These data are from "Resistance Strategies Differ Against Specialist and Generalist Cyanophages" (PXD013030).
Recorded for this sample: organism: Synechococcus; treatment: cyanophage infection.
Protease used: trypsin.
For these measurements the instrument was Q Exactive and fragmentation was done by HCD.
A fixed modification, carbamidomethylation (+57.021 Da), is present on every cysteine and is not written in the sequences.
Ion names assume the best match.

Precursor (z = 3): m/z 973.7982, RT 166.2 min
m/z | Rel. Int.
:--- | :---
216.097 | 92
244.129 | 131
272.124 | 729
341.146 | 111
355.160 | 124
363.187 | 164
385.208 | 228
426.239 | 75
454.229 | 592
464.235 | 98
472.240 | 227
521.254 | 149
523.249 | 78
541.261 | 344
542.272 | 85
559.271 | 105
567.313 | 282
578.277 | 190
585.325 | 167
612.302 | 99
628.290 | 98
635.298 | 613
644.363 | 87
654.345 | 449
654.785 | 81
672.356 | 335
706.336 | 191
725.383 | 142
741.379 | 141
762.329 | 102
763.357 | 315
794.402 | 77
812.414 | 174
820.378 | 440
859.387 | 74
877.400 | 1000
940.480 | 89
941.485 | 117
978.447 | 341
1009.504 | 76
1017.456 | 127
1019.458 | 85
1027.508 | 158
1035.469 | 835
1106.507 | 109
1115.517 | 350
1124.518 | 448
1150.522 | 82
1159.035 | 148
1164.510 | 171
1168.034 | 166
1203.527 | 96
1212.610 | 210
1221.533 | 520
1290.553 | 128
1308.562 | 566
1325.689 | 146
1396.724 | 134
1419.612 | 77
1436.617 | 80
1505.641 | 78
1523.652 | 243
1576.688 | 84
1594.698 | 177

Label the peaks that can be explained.
216.097 -> int. SQ; 244.129 -> a3; 272.124 -> b3; 363.187 -> y3; 385.208 -> b4; 454.229 -> b5-H2O; 464.235 -> y4; 472.240 -> b5; 521.254 -> y5; 541.261 -> int. PLGSGE; 567.313 -> b6-H2O; 578.277 -> y6; 585.325 -> b6; 635.298 -> y7; 644.363 -> a7; 654.345 -> b7-H2O; 654.785 -> y16^2; 672.356 -> b7; 706.336 -> y8; 762.329 -> y18^2; 763.357 -> y9; 820.378 -> y10; 859.387 -> y11-H2O; 877.400 -> y11; 978.447 -> y12; 1017.456 -> y13-H2O; 1019.458 -> y24^2; 1035.469 -> y13; 1115.517 -> y26-H2O^2; 1124.518 -> y26^2; 1159.035 -> y27-H2O^2; 1164.510 -> y14; 1168.034 -> y27^2; 1203.527 -> y15-H2O; 1212.610 -> b13; 1221.533 -> y15; 1290.553 -> y16-H2O; 1308.562 -> y16; 1325.689 -> b14; 1396.724 -> b15; 1436.617 -> y17; 1505.641 -> y18-H2O; 1523.652 -> y18; 1576.688 -> y19-H2O; 1594.698 -> y19

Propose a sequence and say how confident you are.
1. DGVLSLSPLGSGEIASQSGEGTGGGAGGGTSEK (0.99)